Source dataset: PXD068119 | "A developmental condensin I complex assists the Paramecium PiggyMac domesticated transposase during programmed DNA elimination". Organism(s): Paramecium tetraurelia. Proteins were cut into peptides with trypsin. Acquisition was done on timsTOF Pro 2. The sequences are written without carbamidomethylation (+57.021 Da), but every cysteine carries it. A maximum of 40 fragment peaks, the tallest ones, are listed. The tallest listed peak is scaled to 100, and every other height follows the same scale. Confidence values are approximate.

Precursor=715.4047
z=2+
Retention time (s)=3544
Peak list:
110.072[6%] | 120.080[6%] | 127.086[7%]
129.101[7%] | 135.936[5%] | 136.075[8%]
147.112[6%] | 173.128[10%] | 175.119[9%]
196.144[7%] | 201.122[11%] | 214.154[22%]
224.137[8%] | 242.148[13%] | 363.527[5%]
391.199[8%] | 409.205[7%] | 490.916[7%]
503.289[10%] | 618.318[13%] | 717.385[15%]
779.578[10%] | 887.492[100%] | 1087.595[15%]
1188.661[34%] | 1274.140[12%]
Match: QLTTVGLVDQISR, 99%
Modifications: none
Error: +0.8 ppm
Backbone bonds with an ion: 7 of 12
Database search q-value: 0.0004
Source protein: Uncharacterized protein (GSPATT00004235001, A0BC74)
Species: Paramecium tetraurelia
Neutral mass: 1428.795 Da
Order not fixed by the main ion series: Q1-L2, T4-V5, G6-L7, Q10-S12
Marked peaks: 173.13 int TV-CO; 175.12 y1; 201.12 int TV; 214.15 a2; 224.14 b2-H2O; 242.15 b2; 503.29 y4; 618.32 y5; 717.39 y6; 887.49 y8; 1087.60 y10; 1188.66 y11